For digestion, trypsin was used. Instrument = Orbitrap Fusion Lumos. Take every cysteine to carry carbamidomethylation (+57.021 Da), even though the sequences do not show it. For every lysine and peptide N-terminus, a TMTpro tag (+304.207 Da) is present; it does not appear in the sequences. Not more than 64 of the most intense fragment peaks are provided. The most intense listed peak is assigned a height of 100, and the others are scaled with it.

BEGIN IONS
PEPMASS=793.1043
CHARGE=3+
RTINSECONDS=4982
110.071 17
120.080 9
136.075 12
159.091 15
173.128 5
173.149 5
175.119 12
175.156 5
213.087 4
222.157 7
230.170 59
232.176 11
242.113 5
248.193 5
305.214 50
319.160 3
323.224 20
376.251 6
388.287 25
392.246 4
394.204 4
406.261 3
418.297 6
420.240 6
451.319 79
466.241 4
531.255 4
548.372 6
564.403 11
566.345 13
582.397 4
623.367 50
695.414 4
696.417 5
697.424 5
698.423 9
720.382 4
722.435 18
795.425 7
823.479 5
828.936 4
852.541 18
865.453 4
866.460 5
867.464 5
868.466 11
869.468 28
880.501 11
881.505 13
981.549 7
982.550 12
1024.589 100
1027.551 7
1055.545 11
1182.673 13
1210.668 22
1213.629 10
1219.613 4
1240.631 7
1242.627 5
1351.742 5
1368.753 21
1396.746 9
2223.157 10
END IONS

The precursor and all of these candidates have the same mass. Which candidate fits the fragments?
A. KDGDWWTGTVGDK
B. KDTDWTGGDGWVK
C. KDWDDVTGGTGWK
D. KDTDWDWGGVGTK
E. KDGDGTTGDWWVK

The answer is A.

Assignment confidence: near certain, 98%
Interpreted peaks:
451.319: y1
566.345: y2
623.367: y3
722.435: y4
823.479: y5
880.501: y6
981.549: y7
852.541: b2
1024.589: b4
1210.668: b5
1396.746: b6
1182.673: a5
1368.753: a6
159.091: W immonium
305.214: intact tag